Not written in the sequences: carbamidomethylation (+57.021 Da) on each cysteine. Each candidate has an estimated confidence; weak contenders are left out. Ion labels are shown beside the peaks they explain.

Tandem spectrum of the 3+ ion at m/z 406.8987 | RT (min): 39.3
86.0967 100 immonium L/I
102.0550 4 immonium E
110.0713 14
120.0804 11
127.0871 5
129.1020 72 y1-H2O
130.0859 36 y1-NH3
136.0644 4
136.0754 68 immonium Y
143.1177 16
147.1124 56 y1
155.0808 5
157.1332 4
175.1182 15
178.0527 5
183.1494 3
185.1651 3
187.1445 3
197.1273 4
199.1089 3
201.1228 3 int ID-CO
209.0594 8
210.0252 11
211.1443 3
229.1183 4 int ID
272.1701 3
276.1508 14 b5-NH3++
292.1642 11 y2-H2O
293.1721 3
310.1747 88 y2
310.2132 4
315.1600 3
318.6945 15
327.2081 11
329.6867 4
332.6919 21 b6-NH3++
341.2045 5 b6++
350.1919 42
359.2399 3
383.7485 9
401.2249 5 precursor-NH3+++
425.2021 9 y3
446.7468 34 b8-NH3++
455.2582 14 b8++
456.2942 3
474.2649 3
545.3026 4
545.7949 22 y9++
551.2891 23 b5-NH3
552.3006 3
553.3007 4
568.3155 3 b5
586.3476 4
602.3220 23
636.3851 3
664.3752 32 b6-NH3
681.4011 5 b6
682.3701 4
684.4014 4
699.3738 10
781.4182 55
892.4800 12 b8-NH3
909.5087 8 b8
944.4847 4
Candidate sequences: {"KGRPELIDYK": "99%"}
Modifications: none
Matched intensity: 66%
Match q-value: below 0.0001
Organism: Amycolatopsis mediterranei
Neutral mass: 1217.674 Da
Order taken from the database: G2-E5

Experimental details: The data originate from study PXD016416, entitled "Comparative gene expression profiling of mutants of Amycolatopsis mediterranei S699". The material is from Amycolatopsis mediterranei S699. enzyme=trypsin. MS instrument: Q Exactive.